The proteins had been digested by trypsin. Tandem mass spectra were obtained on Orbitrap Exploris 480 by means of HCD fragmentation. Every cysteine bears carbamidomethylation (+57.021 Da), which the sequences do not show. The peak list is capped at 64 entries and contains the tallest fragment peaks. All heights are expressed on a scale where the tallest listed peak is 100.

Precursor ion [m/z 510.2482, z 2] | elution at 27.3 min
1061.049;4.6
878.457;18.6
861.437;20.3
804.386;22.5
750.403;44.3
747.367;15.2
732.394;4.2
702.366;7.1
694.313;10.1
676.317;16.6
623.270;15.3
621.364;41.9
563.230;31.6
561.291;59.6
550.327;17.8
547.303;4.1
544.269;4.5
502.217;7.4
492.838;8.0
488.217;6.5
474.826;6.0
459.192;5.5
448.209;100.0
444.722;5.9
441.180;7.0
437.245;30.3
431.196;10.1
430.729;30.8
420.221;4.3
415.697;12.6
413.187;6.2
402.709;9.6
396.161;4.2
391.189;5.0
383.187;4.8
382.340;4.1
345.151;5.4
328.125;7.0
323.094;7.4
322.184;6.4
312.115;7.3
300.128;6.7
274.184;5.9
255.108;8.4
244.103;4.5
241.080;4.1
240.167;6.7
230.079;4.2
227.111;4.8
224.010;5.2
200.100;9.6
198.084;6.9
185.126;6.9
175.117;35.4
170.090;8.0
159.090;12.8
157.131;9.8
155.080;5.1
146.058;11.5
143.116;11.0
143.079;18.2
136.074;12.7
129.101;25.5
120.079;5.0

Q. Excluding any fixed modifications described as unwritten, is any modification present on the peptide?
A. No modifications to list.

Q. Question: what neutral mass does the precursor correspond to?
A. A neutral mass of 1018.482 Da follows from (m/z − 1.00728) × 2.

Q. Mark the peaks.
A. 175.117 is y1, 391.189 is y3, 448.209 is y4, 561.291 is y5, 747.367 is y6, 804.386 is y7, 459.192 is b5, 544.269 is y5-NH3, 198.084 is b3-H2O, 255.108 is b4-H2O, 441.180 is b5-H2O, 431.196 is a5, 345.151 is TGW internal, 159.090 is imm(W)

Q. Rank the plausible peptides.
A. GGTGWIGSER [0.99]
Looks chimeric with: AAQEALYVR [z=2] - 143.079 is b2, 274.184 is y2, 437.245 is y3, 550.327 is y4, 621.364 is y5, 750.403 is y6, 878.457 is y7